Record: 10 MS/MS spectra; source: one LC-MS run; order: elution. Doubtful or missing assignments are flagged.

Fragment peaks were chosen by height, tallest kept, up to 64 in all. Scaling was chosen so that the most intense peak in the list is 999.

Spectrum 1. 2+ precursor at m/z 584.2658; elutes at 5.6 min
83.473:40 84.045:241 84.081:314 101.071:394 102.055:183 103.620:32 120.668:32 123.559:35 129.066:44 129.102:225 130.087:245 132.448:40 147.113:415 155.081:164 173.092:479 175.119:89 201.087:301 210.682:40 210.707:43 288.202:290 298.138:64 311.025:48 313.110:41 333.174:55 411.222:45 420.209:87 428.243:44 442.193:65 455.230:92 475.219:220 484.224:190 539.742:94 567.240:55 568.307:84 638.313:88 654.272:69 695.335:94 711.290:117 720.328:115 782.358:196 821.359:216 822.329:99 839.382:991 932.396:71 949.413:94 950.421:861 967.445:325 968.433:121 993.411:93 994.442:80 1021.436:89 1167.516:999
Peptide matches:
1. AEQGSGPVSGEK, carrying a sodium ion in place of a proton (+21.982 Da) at an undetermined site, high
Organism: Mus musculus
Measured neutral mass: 1166.517 Da
Assignments: {"84.045": "immonium E-H2O", "84.081": "immonium K-NH3", "101.071": "immonium Q", "102.055": "immonium E", "129.102": "y1-H2O", "130.087": "y1-NH3", "147.113": "y1", "155.081": "internal GP", "173.092": "a2", "201.087": "b2", "298.138": "y2", "442.193": "y4", "475.219": "y10-H2O++", "484.224": "y10++", "539.742": "y11-H2O++", "638.313": "y6", "695.335": "y7", "782.358": "y8", "839.382": "y9", "950.421": "y10-NH3", "967.445": "y10", "1021.436": "b11"}

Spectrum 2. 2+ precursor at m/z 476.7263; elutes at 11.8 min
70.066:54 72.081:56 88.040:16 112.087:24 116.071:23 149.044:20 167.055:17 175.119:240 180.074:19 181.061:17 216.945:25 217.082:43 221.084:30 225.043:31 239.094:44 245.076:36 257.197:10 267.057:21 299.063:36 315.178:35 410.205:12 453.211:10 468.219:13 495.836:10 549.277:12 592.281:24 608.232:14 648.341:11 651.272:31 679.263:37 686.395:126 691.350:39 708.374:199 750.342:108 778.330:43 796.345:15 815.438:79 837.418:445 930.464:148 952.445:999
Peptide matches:
1. DEVQNAVR, carrying a sodium ion in place of a proton (+21.982 Da) at an undetermined site, high
Organism: Mus musculus
Measured neutral mass: 951.438 Da
Assignments: {"72.081": "immonium V", "88.040": "a1", "112.087": "immonium R-NH3", "175.119": "y1", "267.057": "b2", "410.205": "y7-H2O++", "468.219": "p-NH3++", "608.232": "b5", "651.272": "a6", "679.263": "b6", "686.395": "y6", "750.342": "a7", "778.330": "b7", "837.418": "y7", "952.445": "p"}

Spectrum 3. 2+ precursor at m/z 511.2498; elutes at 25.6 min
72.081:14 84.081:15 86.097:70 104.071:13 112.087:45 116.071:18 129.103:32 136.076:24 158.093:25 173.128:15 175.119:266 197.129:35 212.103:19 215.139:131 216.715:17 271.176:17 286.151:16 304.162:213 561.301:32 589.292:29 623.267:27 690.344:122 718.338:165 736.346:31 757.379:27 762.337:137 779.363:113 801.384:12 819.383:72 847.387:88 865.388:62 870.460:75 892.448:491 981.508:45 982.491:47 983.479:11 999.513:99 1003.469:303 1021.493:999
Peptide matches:
1. ELPNIEER with a sodium ion in place of a proton (+21.982 Da); the site is not settled, high
Organism: Mus musculus
Measured neutral mass: 1020.485 Da
Assignments: {"86.097": "immonium L/I", "112.087": "immonium R-NH3", "158.093": "y1-NH3", "175.119": "y1", "212.103": "internal PN", "215.139": "a2", "286.151": "y2-H2O", "304.162": "y2", "690.344": "a6", "718.338": "b6", "762.337": "y6-NH3", "779.363": "y6", "819.383": "a7", "847.387": "b7", "892.448": "y7", "1021.493": "p"}

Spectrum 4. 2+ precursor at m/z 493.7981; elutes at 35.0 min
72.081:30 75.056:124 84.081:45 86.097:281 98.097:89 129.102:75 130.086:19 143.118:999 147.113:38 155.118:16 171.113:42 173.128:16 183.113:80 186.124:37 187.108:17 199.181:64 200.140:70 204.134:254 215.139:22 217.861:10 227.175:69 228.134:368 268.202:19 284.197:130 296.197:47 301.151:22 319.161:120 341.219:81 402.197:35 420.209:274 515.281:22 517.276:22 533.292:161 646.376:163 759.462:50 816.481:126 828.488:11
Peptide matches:
1. [+57.0215]-IGILITDGK, high
Matched intensity: 89%
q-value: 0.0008
Organism: Mus musculus
Measured neutral mass: 985.582 Da
Assignments: {"84.081": "immonium K-NH3", "86.097": "immonium L/I", "129.102": "y1-H2O", "130.086": "y1-NH3", "143.118": "a1", "147.113": "y1", "171.113": "b1", "186.124": "y2-H2O", "187.108": "y2-NH3", "199.181": "internal IL-CO", "200.140": "a2", "204.134": "y2", "215.139": "internal IT", "227.175": "internal IL", "228.134": "b2", "284.197": "internal GIL", "301.151": "y3-H2O", "319.161": "y3", "341.219": "b3", "402.197": "y4-H2O", "420.209": "y4", "515.281": "y5-H2O", "533.292": "y5", "646.376": "y6", "759.462": "y7", "816.481": "y8"}

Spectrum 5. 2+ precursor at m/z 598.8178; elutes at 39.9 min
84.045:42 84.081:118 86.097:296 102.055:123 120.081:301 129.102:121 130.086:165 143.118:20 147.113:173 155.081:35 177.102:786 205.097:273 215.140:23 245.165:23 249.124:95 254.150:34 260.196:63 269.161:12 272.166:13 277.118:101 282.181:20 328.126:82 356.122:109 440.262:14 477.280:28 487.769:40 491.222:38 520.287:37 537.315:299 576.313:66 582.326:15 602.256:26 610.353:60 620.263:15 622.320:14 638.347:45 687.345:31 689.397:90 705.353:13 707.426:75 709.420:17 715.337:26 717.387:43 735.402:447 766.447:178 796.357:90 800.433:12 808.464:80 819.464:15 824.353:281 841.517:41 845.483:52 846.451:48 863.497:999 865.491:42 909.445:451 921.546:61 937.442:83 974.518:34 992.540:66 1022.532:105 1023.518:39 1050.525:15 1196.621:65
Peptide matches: not identified
Measured neutral mass: 1195.621 Da

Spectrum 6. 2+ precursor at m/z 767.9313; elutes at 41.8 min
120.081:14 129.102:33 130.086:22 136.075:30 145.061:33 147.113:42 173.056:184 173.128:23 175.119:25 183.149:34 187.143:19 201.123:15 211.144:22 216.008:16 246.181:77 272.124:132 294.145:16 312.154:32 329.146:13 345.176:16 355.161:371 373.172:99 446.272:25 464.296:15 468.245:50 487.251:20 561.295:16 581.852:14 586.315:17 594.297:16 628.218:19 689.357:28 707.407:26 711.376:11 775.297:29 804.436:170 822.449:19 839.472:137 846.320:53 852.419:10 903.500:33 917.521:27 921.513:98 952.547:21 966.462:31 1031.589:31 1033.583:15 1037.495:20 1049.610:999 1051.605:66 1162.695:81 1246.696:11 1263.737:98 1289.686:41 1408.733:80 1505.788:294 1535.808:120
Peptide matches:
1. [+43.0058]-EVTLPLPRPQDVK, high
Matched intensity: 65%
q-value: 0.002
Organism: Mus musculus
Measured neutral mass: 1533.848 Da
Assignments: {"129.102": "y1-H2O", "130.086": "y1-NH3", "145.061": "a1", "147.113": "y1", "173.056": "b1", "173.128": "internal VT-CO", "183.149": "internal LP-CO", "201.123": "internal VT", "211.144": "internal LP", "246.181": "y2", "272.124": "b2", "345.176": "a3", "355.161": "b3-H2O", "373.172": "b3", "464.296": "internal PLPR", "468.245": "b4-H2O", "581.852": "y10++", "586.315": "y5", "594.297": "internal PRPQD", "822.449": "y7-NH3", "839.472": "y7", "1049.610": "y9", "1162.695": "y10", "1263.737": "y11", "1289.686": "b11"}

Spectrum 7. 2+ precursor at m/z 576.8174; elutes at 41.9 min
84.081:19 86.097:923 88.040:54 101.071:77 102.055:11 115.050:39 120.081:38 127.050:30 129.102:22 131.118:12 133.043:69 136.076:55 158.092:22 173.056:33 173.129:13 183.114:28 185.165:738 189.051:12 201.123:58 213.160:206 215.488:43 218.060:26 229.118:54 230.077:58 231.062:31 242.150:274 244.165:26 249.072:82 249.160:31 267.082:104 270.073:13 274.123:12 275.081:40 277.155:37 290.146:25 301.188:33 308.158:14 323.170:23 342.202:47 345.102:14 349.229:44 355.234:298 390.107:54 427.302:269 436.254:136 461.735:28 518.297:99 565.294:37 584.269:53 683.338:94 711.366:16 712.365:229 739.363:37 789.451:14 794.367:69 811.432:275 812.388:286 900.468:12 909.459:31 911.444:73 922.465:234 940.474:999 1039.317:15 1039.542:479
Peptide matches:
1. IVEVFEIGPK + a sodium ion in place of a proton (+21.982 Da) (site open), high
Organism: Mus musculus
Measured neutral mass: 1151.620 Da
Assignments: {"84.081": "immonium K-NH3", "86.097": "immonium L/I", "102.055": "immonium E", "120.081": "immonium F", "129.102": "y1-H2O", "185.165": "a2", "201.123": "internal VE-CO", "213.160": "b2", "229.118": "internal VE", "244.165": "y2", "301.188": "y3", "342.202": "b3", "461.735": "y8-H2O++", "565.294": "y5", "711.366": "a6", "712.365": "y6", "739.363": "b6", "811.432": "y7", "922.465": "y8-H2O", "940.474": "y8", "1039.542": "y9"}

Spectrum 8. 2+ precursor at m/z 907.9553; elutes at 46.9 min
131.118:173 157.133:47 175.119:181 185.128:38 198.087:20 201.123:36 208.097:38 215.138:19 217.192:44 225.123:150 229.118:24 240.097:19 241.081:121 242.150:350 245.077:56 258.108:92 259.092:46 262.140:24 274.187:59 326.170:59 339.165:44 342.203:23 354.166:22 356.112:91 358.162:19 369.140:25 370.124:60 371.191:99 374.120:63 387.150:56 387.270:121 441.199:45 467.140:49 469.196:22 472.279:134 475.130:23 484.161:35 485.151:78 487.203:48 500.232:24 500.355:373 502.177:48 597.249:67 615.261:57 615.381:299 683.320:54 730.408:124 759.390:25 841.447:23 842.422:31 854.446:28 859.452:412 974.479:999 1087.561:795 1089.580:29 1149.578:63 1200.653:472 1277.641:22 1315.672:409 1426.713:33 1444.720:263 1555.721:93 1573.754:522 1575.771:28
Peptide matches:
1. LQEEDLIDEDDILVR, very high
Matched intensity: 84%
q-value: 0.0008
Organism: Mus musculus
Measured neutral mass: 1813.896 Da
Assignments: {"175.119": "y1", "201.123": "internal DL-CO", "225.123": "b2-NH3", "229.118": "internal DL", "240.097": "internal QE-H2O", "241.081": "internal EE-H2O", "242.150": "b2", "245.077": "internal ED", "258.108": "internal QE", "259.092": "internal EE", "274.187": "y2", "342.203": "internal DLI", "354.166": "b3-NH3", "356.112": "internal EED-H2O", "358.162": "internal EDL", "369.140": "internal QEE-H2O", "371.191": "b3", "374.120": "internal EED", "387.150": "internal QEE", "387.270": "y3", "475.130": "internal DEDD", "487.203": "internal EEDL", "500.232": "b4", "500.355": "y4", "502.177": "internal QEED", "597.249": "b5-H2O", "615.261": "b5", "615.381": "y5", "730.408": "y6", "842.422": "y7-NH3", "859.452": "y7", "974.479": "y8", "1087.561": "y9", "1200.653": "y10", "1315.672": "y11", "1426.713": "y12-H2O", "1444.720": "y12", "1573.754": "y13"}

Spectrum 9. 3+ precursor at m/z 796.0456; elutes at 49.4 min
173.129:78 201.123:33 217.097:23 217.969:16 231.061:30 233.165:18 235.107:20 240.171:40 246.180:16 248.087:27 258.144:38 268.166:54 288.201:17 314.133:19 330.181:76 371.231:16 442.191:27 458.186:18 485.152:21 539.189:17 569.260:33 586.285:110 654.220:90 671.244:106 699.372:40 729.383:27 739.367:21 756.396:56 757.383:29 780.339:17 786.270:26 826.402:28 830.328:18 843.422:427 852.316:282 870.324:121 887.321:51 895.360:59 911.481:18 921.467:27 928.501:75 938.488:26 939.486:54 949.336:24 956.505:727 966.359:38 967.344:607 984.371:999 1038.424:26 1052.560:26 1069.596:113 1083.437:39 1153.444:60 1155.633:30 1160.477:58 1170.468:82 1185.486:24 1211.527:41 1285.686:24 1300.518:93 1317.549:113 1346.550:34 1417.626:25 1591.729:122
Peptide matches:
1. SLGLKDDNIIFSVPTDQC[+57.0215]IDN plus a sodium ion in place of a proton (+21.982 Da), site not determined, high
Organism: Mus musculus
Measured neutral mass: 2385.115 Da
Assignments: {"173.129": "a2", "201.123": "b2", "217.097": "internal FS-H2O", "231.061": "internal DD", "235.107": "internal FS", "258.144": "b3", "314.133": "internal PTD", "371.231": "b4", "442.191": "internal PTDQ", "458.186": "internal DDNI", "539.189": "internal QC[+57.0215]ID[+21.9819]", "654.220": "y5-NH3", "671.244": "y5", "729.383": "b7", "786.270": "y6", "826.402": "b8-NH3", "843.422": "b8", "887.321": "y7", "938.488": "b9-H2O", "939.486": "b9-NH3", "956.505": "b9", "966.359": "y8-H2O", "967.344": "y8-NH3", "984.371": "y8", "1052.560": "b10-NH3", "1069.596": "b10", "1083.437": "y9", "1153.444": "y10-NH3", "1170.468": "y10", "1285.686": "b12-H2O", "1300.518": "y11-NH3", "1317.549": "y11"}

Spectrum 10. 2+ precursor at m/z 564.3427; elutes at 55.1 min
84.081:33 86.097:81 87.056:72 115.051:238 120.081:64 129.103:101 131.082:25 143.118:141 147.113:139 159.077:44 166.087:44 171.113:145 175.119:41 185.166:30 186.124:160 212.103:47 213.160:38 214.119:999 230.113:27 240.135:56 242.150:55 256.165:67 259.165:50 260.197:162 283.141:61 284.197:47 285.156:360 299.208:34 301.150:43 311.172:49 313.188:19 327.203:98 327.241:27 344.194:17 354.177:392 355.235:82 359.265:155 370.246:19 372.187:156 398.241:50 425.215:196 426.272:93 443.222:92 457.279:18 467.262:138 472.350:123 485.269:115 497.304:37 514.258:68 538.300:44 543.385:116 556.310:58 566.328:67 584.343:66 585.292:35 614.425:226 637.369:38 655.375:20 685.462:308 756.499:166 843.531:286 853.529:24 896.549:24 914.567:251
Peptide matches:
1. [+43.0058]-AVASAAAALVLK, high
Matched intensity: 81%
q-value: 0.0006
Organism: Mus musculus
Measured neutral mass: 1126.671 Da
Assignments: {"84.081": "immonium K-NH3", "86.097": "immonium L/I", "87.056": "a1", "115.051": "b1", "129.103": "y1-H2O", "131.082": "internal AS-CO", "143.118": "internal VA-CO", "147.113": "y1", "159.077": "internal AS", "171.113": "internal VA", "185.166": "internal LV-CO", "186.124": "a2", "212.103": "internal ASA-H2O", "213.160": "internal LV", "214.119": "b2", "230.113": "internal ASA", "256.165": "internal AAL", "260.197": "y2", "284.197": "internal ALV", "285.156": "b3", "301.150": "internal ASAA", "327.203": "internal AAAL", "344.194": "a4", "354.177": "b4-H2O", "355.235": "internal AALV", "359.265": "y3", "372.187": "b4", "425.215": "b5-H2O", "443.222": "b5", "472.350": "y4", "514.258": "b6", "543.385": "y5", "614.425": "y6", "685.462": "y7", "756.499": "y8", "843.531": "y9", "896.549": "y10-H2O", "914.567": "y10"}

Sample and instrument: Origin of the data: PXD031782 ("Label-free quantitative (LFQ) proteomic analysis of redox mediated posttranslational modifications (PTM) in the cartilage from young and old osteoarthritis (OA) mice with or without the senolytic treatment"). Sample origin: Mus musculus. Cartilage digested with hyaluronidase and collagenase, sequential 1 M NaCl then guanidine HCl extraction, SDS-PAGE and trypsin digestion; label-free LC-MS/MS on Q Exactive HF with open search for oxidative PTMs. The sample: strain: C57BL/6; material: knee joint cartilage; health: osteoarthritis (anterior cruciate ligament transection). Enzymatic digestion was performed using trypsin. These spectra were measured on Q Exactive HF.